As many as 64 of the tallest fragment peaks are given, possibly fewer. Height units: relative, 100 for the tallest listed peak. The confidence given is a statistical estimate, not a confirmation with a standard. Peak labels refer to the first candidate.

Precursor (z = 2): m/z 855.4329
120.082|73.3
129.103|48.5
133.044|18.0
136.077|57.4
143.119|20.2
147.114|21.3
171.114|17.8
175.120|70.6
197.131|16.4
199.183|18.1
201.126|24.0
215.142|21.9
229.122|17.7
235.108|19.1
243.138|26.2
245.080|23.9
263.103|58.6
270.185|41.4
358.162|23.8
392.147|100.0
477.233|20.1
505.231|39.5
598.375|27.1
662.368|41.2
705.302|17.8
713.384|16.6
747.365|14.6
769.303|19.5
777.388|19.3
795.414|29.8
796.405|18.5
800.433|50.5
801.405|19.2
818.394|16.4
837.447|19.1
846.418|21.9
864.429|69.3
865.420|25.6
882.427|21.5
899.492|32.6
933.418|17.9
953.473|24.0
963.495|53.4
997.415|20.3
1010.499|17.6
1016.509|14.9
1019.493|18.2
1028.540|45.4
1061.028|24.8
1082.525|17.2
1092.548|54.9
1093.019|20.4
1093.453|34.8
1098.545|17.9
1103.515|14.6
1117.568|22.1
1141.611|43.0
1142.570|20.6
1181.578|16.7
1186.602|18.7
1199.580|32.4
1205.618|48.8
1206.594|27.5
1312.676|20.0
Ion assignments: y1 +R at 175.12, y6 at 662.37, y7 +D at 777.39, y8 +S at 864.43, y9 +V at 963.50, y10 +E at 1092.55, y11 +L at 1205.62, b2 +FD at 263.10, b3 +E at 392.15, b4 +I at 505.23, b6 +LE at 747.37, b7 +V at 846.42, y8-64 at 800.43, y9-64 at 899.49, y10-64 at 1028.54, a2 at 235.11, a4 at 477.23, internal DEI at 358.16, imm F at 120.08
Sequence: FDEILEVSDGIM(ox)VAR (prob. 0.99)
PTMs: oxidation on M12 | Chemical formula: C74H120N18O26S | Calculated mass: 1708.8342 Da | Precursor error: +10.0 ppm | Explained intensity: 45% | Bonds covered: 9 of 14 | Protein: Pyruvate kinase PKLR (PKLR, P30613) | Taxon: Homo sapiens | Neutral mass: 1708.851 Da

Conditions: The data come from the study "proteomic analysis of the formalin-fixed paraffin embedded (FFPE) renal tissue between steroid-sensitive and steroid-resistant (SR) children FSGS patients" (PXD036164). The sample was obtained from Homo sapiens. The sample: material: kidney biopsy, formalin-fixed paraffin-embedded; clinical group: focal segmental glomerulosclerosis (children). The digesting enzyme was trypsin. Fragmentation: HCD; instrument: Q Exactive HF.